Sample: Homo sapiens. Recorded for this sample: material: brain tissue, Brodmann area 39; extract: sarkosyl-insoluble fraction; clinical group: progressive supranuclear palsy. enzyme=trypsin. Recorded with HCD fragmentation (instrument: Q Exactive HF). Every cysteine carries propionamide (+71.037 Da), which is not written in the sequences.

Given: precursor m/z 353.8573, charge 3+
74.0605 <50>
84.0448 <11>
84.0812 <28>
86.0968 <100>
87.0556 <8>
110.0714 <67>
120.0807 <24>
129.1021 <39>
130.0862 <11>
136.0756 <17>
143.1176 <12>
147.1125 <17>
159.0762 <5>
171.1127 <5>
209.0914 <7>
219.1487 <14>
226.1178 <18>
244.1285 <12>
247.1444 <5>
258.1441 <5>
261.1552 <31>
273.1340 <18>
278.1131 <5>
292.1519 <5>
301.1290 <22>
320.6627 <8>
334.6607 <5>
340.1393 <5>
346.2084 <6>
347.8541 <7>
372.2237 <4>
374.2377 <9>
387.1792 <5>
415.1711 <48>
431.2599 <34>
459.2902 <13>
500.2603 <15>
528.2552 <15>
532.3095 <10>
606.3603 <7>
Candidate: HYGGLTGLNK, confident
Modifications: none | Calculated mass: 1058.5509 Da | Intensity explained: 83% | Cleavages seen: 7 of 9 | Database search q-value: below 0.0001 | Observed mass: 1058.550 Da
Assigned peaks: y1(2+) at 74.0605, imm(K-17) at 84.0812, imm(L/I) at 86.0968, imm(N) at 87.0556, imm(H) at 110.0714, y1-18 at 129.1021, y1-17 at 130.0862, imm(Y) at 136.0756, int GL-28 at 143.1176, y1 at 147.1125, int TG at 159.0762, int GL at 171.1127, y2-17 at 244.1285, y5-17(2+) at 258.1441, y2 at 261.1552, a2 at 273.1340, int YGG at 278.1131, b2 at 301.1290, b7-18(2+) at 334.6607, b3-18 at 340.1393, prec-18(3+) at 347.8541, y3 at 374.2377, a4 at 387.1792, b4 at 415.1711, y4 at 431.2599, a5 at 500.2603, b5 at 528.2552, y5 at 532.3095